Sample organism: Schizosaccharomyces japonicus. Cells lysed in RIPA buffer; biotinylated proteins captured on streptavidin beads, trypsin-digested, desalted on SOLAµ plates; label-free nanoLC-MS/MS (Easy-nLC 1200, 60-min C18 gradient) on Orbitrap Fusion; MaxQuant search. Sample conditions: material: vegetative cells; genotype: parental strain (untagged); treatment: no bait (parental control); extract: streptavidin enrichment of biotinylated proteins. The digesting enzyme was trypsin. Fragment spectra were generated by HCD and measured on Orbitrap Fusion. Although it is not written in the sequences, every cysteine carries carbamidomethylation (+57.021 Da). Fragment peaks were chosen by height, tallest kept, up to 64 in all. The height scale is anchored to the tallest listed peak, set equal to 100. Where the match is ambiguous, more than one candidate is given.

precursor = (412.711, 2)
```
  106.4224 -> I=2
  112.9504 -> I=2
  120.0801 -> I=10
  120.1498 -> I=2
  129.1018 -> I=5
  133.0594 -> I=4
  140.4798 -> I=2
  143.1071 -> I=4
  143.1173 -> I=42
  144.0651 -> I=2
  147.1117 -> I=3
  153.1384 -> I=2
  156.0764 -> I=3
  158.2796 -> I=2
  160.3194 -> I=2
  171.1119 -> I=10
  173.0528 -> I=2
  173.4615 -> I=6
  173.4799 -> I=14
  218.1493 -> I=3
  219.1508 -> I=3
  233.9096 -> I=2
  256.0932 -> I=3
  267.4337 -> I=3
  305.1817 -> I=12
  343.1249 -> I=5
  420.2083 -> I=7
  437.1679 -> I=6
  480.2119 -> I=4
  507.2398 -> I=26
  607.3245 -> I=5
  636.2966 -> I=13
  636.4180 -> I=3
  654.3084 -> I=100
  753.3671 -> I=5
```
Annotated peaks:
imm. F 120.0801
y1-H2O 129.1018
a2 143.1173
y1 147.1117
b2 171.1119
y2 218.1493
y3 305.1817
y4 420.2083
int. FSDS 437.1679
y5 507.2398
y6-H2O 636.2966
y6 654.3084
Proposed peptides:
- AVFSDSAK	0.99
PTMs: none
Formula: C36H57N9O13
Cleavages seen: 6 of 7
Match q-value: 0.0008
Protein match: Ran GTPase binding protein Sbp1 (sbp1, B6K2Q4)
Position in protein: 34-41
Precursor neutral mass: 823.407 Da